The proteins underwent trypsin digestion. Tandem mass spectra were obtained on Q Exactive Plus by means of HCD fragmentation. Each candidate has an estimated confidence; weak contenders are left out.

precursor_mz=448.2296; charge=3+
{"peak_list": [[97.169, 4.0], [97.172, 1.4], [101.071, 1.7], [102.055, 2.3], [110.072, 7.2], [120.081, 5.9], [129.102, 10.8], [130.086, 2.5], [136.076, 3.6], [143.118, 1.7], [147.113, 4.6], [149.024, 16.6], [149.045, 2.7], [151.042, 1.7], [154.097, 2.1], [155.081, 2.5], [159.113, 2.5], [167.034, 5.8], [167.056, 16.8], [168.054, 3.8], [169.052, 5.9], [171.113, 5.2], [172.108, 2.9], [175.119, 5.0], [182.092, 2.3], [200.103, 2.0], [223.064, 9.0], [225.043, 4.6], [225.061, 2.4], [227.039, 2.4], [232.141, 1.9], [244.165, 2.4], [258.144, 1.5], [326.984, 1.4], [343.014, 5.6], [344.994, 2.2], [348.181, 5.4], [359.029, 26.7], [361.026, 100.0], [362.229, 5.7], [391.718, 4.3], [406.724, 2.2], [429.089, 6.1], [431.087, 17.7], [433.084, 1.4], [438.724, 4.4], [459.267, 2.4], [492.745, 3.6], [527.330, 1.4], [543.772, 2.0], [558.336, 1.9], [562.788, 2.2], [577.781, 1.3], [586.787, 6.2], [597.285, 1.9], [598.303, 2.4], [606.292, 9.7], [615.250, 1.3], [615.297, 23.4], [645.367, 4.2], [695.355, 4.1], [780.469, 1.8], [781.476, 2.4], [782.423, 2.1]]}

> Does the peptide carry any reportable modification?
Modifications to report: none.

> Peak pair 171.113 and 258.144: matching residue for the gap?
The residue mass of serine (S) is 87.032, which matches the gap of 87.031.

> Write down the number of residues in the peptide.
13 residues.

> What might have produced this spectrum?
1. IGSTSDHSVNIGR (confidence 0.99)

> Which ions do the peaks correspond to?
y1	175.119
y2	232.141
y4	459.267
y5	558.336
y6	645.367
y7	782.423
y7²⁺	391.718
y9²⁺	492.745
y11²⁺	586.787
y12²⁺	615.297
b2	171.113
b3	258.144
y11-H2O²⁺	577.781
y12-H2O²⁺	606.292
a2	143.118
immonium H	110.072

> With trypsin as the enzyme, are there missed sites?
Missed cleavages: none.

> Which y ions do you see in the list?
y1, y2, y4, y5, y6, y7, y9, y11 and y12.